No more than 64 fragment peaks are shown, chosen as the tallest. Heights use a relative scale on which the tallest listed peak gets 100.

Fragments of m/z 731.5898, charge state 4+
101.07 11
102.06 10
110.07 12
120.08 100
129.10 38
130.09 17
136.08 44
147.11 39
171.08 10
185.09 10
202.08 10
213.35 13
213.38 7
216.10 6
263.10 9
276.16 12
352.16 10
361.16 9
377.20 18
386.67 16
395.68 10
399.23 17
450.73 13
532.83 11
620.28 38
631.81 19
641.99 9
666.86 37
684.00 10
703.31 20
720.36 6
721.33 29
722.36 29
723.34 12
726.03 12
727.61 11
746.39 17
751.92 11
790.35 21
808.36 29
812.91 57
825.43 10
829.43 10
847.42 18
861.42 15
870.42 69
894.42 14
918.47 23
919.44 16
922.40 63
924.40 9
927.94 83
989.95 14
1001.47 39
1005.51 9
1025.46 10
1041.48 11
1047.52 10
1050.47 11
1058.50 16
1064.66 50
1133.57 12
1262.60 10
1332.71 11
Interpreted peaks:
mz,ion
147.11,y1
276.16,y2
377.20,y3
1332.71,y11
666.86,y11^2
812.91,y13^2
870.42,y14^2
927.94,y15^2
1001.47,y16^2
1058.50,y17^2
620.28,b6
721.33,b7
361.16,b7^2
808.36,b8
922.40,b9
129.10,y1-H2O
130.09,y1-NH3
861.42,y14-H2O^2
919.44,y15-NH3^2
703.31,b7-H2O
352.16,b7-H2O^2
790.35,b8-H2O
395.68,b8-H2O^2
202.08,internal-SN
102.06,imm(E)
120.08,imm(F)
136.08,imm(Y)
Proposed peptides:
* FRGSGDTSNFDDYEEEEIRVSITEK (confidence 90%)
Mods: none
Calculated monoisotopic mass: 2922.3155 Da
Bonds covered: 11 of 24
Protein match: cAMP-dependent protein kinase catalytic subunit beta (Prkacb, P68181)
Location: 319-343
Observed mass: 2922.330 Da
Order taken from the database: F1-D6, Y13-E14, E15-I22

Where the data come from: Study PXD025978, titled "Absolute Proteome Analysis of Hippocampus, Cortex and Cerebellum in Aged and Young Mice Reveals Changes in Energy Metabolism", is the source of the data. The specimen is from Mus musculus. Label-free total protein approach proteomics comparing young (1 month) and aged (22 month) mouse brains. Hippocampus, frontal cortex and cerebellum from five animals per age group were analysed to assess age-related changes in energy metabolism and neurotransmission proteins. Recorded for this sample: strain: C57BL/10J; extract: SDS lysate, MED FASP LysC and trypsin digest. Proteolysis: trypsin. Fragmentation was carried out by HCD, with Q Exactive HF as the instrument.